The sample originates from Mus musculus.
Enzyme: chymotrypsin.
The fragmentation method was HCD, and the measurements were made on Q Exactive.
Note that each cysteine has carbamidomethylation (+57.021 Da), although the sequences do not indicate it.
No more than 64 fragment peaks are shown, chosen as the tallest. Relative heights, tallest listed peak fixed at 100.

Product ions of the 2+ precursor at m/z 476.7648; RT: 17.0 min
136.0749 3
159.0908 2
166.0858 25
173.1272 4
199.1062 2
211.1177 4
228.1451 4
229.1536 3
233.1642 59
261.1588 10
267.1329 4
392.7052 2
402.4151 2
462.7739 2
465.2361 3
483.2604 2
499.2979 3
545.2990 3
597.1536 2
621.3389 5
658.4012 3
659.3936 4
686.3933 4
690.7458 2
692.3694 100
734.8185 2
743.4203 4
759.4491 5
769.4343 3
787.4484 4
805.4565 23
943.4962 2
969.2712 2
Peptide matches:
- FLARPTTF | 99%
Modified residues: none
Molecular formula: C46H69N11O11
Precursor error: -2.9 ppm
Intensity explained: 83%
Bond coverage: 6 of 7
Protein: C1GALT1-specific chaperone 1 (C1galt1c1, Q9JMG2)
Residues: 139-146
Organism: Mus musculus
Residues the ladder does not order: P5-T6
What each peak is: 166.0858: y1 | 199.1062: internal PT | 228.1451: internal AR | 233.1642: a2 | 261.1588: b2 | 267.1329: y2 | 465.2361: y4 | 621.3389: y5 | 658.4012: a6 | 686.3933: b6 | 692.3694: y6 | 759.4491: a7 | 769.4343: b7-H2O | 787.4484: b7 | 805.4565: y7